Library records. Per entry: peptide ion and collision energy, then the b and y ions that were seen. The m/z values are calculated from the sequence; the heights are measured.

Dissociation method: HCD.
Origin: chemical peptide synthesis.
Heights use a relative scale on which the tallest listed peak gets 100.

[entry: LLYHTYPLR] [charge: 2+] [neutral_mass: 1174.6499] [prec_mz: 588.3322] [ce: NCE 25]
• 175.119 → 9 (y1),
• 227.175 → 25 (b2),
• 385.256 → 13 (y3),
• 390.239 → 4 (b3),
• 393.716 → 57 (y6^2),
• 475.248 → 100 (y7^2),
• 527.298 → 14 (b4),
• 531.790 → 21 (y8^2),
• 548.319 → 21 (y4),
• 628.345 → 11 (b5),
• 649.367 → 60 (y5),
• 786.426 → 42 (y6),
• 791.409 → 7 (b6),
• 949.489 → 37 (y7),
• 1001.545 → 5 (b8),
• 1062.573 → 1 (y8)

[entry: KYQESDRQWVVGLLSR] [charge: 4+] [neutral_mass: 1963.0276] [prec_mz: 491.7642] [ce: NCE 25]
• 175.119 → 3 (y1),
• 188.121 → 2 (y3^2),
• 244.663 → 3 (y4^2),
• 262.151 → 12 (y2),
• 273.174 → 2 (y5^2),
• 322.708 → 6 (y6^2),
• 375.235 → 36 (y3),
• 407.860 → 7 (b9^3),
• 440.883 → 2 (b10^3),
• 488.319 → 10 (y4),
• 518.246 → 9 (b8^2),
• 545.341 → 86 (y5),
• 611.286 → 71 (b9^2),
• 644.409 → 39 (y6),
• 660.820 → 100 (b10^2),
• 710.354 → 11 (b11^2),
• 738.865 → 24 (b12^2),
• 795.407 → 6 (b13^2)

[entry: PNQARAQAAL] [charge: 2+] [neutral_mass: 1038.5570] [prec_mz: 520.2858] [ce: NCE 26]
• 132.102 → 13 (y1),
• 203.139 → 14 (y2),
• 212.103 → 24 (b2),
• 274.176 → 5 (y3),
• 319.672 → 2 (b6^2),
• 340.162 → 11 (b3),
• 383.701 → 26 (b7^2),
• 411.199 → 8 (b4),
• 419.220 → 72 (b8^2),
• 454.738 → 100 (b9^2),
• 471.759 → 2 (y9^2),
• 473.272 → 1 (y5),
• 567.300 → 6 (b5),
• 629.373 → 7 (y6),
• 638.337 → 5 (b6),
• 700.410 → 19 (y7),
• 766.395 → 16 (b7),
• 828.469 → 30 (y8),
• 837.433 → 19 (b8),
• 908.470 → 15 (b9),
• 942.512 → 29 (y9)

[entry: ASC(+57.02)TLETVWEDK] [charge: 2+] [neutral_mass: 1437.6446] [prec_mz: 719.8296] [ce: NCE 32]
• 147.113 → 13 (y1),
• 159.076 → 20 (b2),
• 262.140 → 45 (y2),
• 319.107 → 8 (b3),
• 391.182 → 31 (y3),
• 420.155 → 8 (b4),
• 533.239 → 3 (b5),
• 577.262 → 100 (y4),
• 640.795 → 4 (y10^2),
• 676.330 → 28 (y5),
• 777.378 → 62 (y6),
• 862.398 → 3 (b8),
• 906.420 → 80 (y7),
• 1019.504 → 59 (y8),
• 1120.552 → 52 (y9),
• 1280.583 → 8 (y10)

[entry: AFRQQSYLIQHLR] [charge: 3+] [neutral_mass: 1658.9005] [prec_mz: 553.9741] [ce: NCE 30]
• 175.119 → 11 (y1),
• 219.113 → 3 (b2),
• 277.164 → 2 (y4^2),
• 288.203 → 7 (y2),
• 316.169 → 2 (b5^2),
• 333.706 → 10 (y5^2),
• 359.685 → 7 (b6^2),
• 375.214 → 2 (b3),
• 390.248 → 8 (y6^2),
• 425.262 → 20 (y3),
• 441.217 → 3 (b7^2),
• 553.320 → 100 (y4),
• 554.301 → 59 (b9^2),
• 631.331 → 7 (b5),
• 666.405 → 44 (y5),
• 718.363 → 21 (b6),
• 721.405 → 3 (y11^2),
• 779.489 → 23 (y6),
• 881.426 → 32 (b7),
• 942.552 → 7 (y7),
• 994.510 → 26 (b8)

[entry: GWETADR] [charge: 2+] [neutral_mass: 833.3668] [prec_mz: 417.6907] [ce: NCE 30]
• 175.119 → 24 (y1),
• 244.108 → 50 (b2),
• 290.146 → 3 (y2),
• 361.183 → 12 (y3),
• 373.151 → 1 (b3),
• 462.231 → 54 (y4),
• 591.273 → 100 (y5)

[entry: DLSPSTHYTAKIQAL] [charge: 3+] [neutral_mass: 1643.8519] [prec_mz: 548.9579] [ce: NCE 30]
• 132.102 → 8 (y1),
• 203.139 → 4 (y2),
• 229.118 → 63 (b2),
• 316.150 → 13 (b3),
• 331.198 → 8 (y3),
• 522.795 → 10 (y9^2),
• 572.377 → 6 (y5),
• 573.319 → 8 (y10^2),
• 616.835 → 12 (y11^2),
• 665.362 → 90 (y12^2),
• 708.878 → 100 (y13^2),
• 744.461 → 10 (y7),
• 907.525 → 12 (y8),
• 1044.584 → 4 (y9),
• 1232.663 → 2 (y11)

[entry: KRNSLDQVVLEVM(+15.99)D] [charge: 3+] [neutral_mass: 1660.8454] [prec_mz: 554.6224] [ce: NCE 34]
• 134.045 → 52 (y1),
• 281.080 → 100 (y2),
• 285.203 → 2 (b2),
• 300.185 → 4 (b5^2),
• 357.698 → 24 (b6^2),
• 380.149 → 12 (y3),
• 421.728 → 28 (b7^2),
• 471.262 → 75 (b8^2),
• 520.796 → 75 (b9^2),
• 577.338 → 40 (b10^2),
• 599.362 → 7 (b5),
• 641.859 → 79 (b11^2),
• 691.394 → 15 (b12^2),
• 714.389 → 14 (b6),
• 842.448 → 10 (b7),
• 941.516 → 11 (b8),
• 1040.585 → 8 (b9),
• 1153.669 → 1 (b10)

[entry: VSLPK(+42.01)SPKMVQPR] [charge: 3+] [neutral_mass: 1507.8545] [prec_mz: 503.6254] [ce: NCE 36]
• 175.119 → 3 (y1),
• 187.108 → 10 (b2),
• 272.172 → 6 (y2),
• 400.230 → 5 (y3),
• 428.247 → 4 (y7^2),
• 471.763 → 6 (y8^2),
• 499.299 → 8 (y4),
• 556.816 → 13 (y9^2),
• 605.342 → 100 (y10^2),
• 630.339 → 10 (y5),
• 661.884 → 9 (y11^2),
• 705.400 → 7 (y12^2),
• 758.434 → 3 (y6),
• 855.487 → 44 (y7),
• 942.519 → 41 (y8),
• 1112.625 → 8 (y9),
• 1209.677 → 8 (y10)

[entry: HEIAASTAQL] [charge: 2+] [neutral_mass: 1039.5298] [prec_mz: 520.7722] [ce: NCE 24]
• 132.102 → 16 (y1),
• 260.160 → 60 (y2),
• 267.109 → 5 (b2),
• 331.198 → 10 (y3),
• 355.677 → 14 (b7^2),
• 380.193 → 5 (b3),
• 391.196 → 60 (b8^2),
• 432.245 → 3 (y4),
• 451.230 → 10 (b4),
• 455.225 → 17 (b9^2),
• 519.277 → 3 (y5),
• 522.267 → 35 (b5),
• 609.299 → 27 (b6),
• 710.347 → 67 (b7),
• 781.384 → 100 (b8),
• 909.442 → 48 (b9)

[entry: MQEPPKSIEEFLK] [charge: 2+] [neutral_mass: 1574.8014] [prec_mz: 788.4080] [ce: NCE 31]
• 147.113 → 23 (y1),
• 260.106 → 60 (b2),
• 260.197 → 17 (y2),
• 389.149 → 37 (b3),
• 407.265 → 8 (y3),
• 536.308 → 6 (y4),
• 545.811 → 12 (y9^2),
• 585.279 → 6 (b10^2),
• 594.337 → 100 (y10^2),
• 658.858 → 7 (y11^2),
• 665.350 → 4 (y5),
• 711.349 → 3 (b6),
• 722.888 → 10 (y12^2),
• 778.435 → 3 (y6),
• 865.467 → 14 (y7),
• 911.466 → 4 (b8),
• 993.562 → 4 (y8),
• 1040.508 → 3 (b9),
• 1090.614 → 20 (y9),
• 1169.551 → 11 (b10),
• 1187.667 → 65 (y10),
• 1429.703 → 4 (b12),
• 1444.768 → 3 (y12)

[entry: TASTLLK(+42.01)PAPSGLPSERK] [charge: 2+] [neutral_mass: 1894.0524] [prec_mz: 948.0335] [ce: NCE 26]
• 474.256 → 2 (b5),
• 587.340 → 7 (b6),
• 616.341 → 7 (y5),
• 654.867 → 7 (y12^2),
• 711.409 → 2 (y13^2),
• 757.445 → 10 (b7),
• 818.475 → 2 (y15^2),
• 861.991 → 5 (y16^2),
• 970.532 → 11 (y9),
• 1041.569 → 2 (y10),
• 1138.621 → 100 (y11),
• 1308.727 → 19 (y12),
• 1421.811 → 7 (y13)

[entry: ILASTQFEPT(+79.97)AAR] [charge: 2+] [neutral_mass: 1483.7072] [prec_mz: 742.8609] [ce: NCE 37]
• 175.119 → 25 (y1),
• 227.175 → 100 (b2),
• 246.156 → 9 (y2),
• 298.213 → 17 (b3),
• 317.193 → 28 (y3),
• 595.260 → 17 (y5),
• 871.371 → 11 (y7),
• 1258.546 → 8 (y11)

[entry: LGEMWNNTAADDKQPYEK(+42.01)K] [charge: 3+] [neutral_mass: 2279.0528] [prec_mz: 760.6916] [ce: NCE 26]
• 147.113 → 5 (y1),
• 171.113 → 26 (b2),
• 300.155 → 48 (b3),
• 317.218 → 19 (y2),
• 353.692 → 3 (y5^2),
• 431.196 → 10 (b4),
• 446.261 → 4 (y3),
• 481.769 → 4 (y7^2),
• 539.282 → 8 (y8^2),
• 596.796 → 5 (y9^2),
• 609.324 → 3 (y4),
• 617.275 → 8 (b5),
• 632.314 → 7 (y10^2),
• 667.833 → 11 (y11^2),
• 706.377 → 45 (y5),
• 718.357 → 12 (y12^2),
• 731.318 → 1 (b6),
• 775.378 → 22 (y13^2),
• 787.849 → 2 (b14^2),
• 832.400 → 65 (y14^2),
• 834.436 → 5 (y6),
• 917.907 → 2 (b16^2),
• 925.439 → 100 (y15^2),
• 962.531 → 5 (y7),
• 990.960 → 52 (y16^2),
• 1055.481 → 17 (y17^2),
• 1077.557 → 6 (y8),
• 1083.992 → 47 (y18^2),
• 1192.584 → 4 (y9),
• 1263.622 → 8 (y10),
• 1334.659 → 4 (y11),
• 1549.749 → 2 (y13)